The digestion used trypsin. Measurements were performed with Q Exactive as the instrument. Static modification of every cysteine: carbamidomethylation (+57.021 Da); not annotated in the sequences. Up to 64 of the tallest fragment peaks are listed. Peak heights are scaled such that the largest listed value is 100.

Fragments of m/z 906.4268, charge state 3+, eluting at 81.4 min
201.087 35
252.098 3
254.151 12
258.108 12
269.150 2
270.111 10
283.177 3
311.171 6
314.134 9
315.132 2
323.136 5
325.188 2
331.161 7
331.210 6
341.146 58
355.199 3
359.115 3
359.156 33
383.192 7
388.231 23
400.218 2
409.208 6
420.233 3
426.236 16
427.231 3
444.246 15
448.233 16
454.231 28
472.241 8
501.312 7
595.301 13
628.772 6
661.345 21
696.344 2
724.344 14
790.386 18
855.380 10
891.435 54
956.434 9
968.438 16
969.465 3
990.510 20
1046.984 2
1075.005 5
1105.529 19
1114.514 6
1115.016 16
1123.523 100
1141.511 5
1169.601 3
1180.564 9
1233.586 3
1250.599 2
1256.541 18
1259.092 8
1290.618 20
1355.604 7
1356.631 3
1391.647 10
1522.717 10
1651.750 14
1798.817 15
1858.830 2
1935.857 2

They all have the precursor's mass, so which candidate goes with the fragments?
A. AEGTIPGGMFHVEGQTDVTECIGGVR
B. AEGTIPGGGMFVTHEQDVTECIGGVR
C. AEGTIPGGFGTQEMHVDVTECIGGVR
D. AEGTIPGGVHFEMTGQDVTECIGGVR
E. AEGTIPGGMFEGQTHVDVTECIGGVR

D, which is AEGTIPGGVHFEMTGQDVTECIGGVR. Matched b and y fragment ions: 17 for A, 16 for B, 15 for C, 24 for D and 15 for E.

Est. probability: 0.99
Marked peaks: 201.09: b2+; 258.11: b3+; 311.17: int. PGGV; 325.19: int. IPGG; 331.16: a4+; 331.21: y3+; 341.15: b4-H2O+; 359.16: b4+; 388.23: y4+; 444.25: a5+; 448.23: int. PGGVH; 454.23: b5-H2O+; 472.24: b5+; 501.31: y5+; 595.30: int. PGGVHF; 661.35: y6+; 696.34: y13++; 790.39: y7+; 855.38: b17-H2O++; 891.44: y8+; 968.44: y17++; 990.51: y9+; 1075.01: y20++; 1105.53: y10+; 1114.51: y21-H2O++; 1115.02: y21-NH3++; 1123.52: y21++; 1233.59: y11+; 1250.60: y24-NH3++; 1259.09: y24++; 1290.62: y12+; 1391.65: y13+; 1522.72: y14+; 1651.75: y15+; 1798.82: y16+; 1935.86: y17+